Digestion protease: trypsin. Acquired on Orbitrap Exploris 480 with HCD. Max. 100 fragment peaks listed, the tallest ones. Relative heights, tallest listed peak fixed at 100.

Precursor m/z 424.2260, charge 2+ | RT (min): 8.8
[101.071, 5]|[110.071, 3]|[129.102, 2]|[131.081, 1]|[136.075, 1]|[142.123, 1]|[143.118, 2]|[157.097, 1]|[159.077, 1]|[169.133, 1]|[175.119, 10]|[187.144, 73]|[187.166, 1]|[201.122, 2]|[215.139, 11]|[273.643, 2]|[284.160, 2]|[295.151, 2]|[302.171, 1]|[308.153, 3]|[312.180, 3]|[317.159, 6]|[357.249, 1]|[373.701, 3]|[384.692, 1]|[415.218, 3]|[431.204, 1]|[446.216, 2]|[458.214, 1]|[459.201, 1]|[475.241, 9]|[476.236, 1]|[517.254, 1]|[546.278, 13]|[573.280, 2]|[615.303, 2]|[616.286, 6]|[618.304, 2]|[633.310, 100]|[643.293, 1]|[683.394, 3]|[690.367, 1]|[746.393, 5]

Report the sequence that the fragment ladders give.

Since the precursor at m/z 424.2260 has charge 2+, its neutral mass is 846.437 Da.

y series, C-terminal residue first, counted from water plus a proton (19.018):
y1 175.119: +156.101 = R
y2 312.180: +137.061 = H
y3 475.241: +163.061 = Y
y4 546.278: +71.037 = A
y5 633.310: +87.032 = S
y6 746.393: +113.083 = L/I
From the end of the y ladder to the whole peptide (MH+): 101.05 = T

b series, N-terminal end first, starting from the mass of a proton (1.007):
b2 215.139: +214.132 = a gap that may be L/I + T (this step gives no order)
b3 302.171: +87.032 = S

Sequence matched: TLSAYHR (theoretical mass 846.435 Da). The mass differences alone cannot distinguish L from I.

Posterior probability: 99%
Peak labels:
Imm-H 110.07
internal SA-CO 131.08
Imm-Y 136.08
internal SA 159.08
y1 175.12
a2 187.14
internal LS 201.12
b2 215.14
y4^2 273.64
b3-H2O 284.16
y2-NH3 295.15
b3 302.17
y5-H2O^2 308.15
y2 312.18
y5^2 317.16
y6^2 373.70
p-H2O^2 415.22
y3-NH3 458.21
internal SAYH 459.20
y3 475.24
y4 546.28
y5-H2O 615.30
y5-NH3 616.29
y5 633.31
y6 746.39